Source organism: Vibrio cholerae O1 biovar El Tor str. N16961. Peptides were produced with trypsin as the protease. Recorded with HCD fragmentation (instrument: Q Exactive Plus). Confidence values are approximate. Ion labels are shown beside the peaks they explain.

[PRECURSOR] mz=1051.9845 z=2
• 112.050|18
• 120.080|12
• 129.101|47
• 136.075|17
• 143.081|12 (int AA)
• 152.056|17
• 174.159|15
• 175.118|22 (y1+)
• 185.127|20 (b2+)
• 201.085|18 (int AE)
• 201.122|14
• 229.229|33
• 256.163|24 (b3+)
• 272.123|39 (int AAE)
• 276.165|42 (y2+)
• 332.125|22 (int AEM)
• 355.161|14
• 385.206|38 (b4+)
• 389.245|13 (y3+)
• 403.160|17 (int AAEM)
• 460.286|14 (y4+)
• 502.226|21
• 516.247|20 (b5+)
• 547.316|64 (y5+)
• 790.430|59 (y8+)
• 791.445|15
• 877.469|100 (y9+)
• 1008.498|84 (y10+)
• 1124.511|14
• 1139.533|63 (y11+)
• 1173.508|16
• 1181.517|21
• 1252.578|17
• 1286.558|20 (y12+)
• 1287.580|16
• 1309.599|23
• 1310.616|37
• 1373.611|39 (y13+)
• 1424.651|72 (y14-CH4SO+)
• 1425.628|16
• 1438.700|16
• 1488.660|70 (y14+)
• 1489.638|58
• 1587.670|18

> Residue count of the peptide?
It contains 20 residues.

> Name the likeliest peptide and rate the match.
IAAEMVDSM(ox)MMSGSVSAITR
Confidence: high
Could also be: IAAEMVDSMM(ox)MSGSVSAITR [very low]

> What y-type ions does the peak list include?
y1, y2, y3, y4, y5, y8, y9, y10, y11, y12, y13 and y14.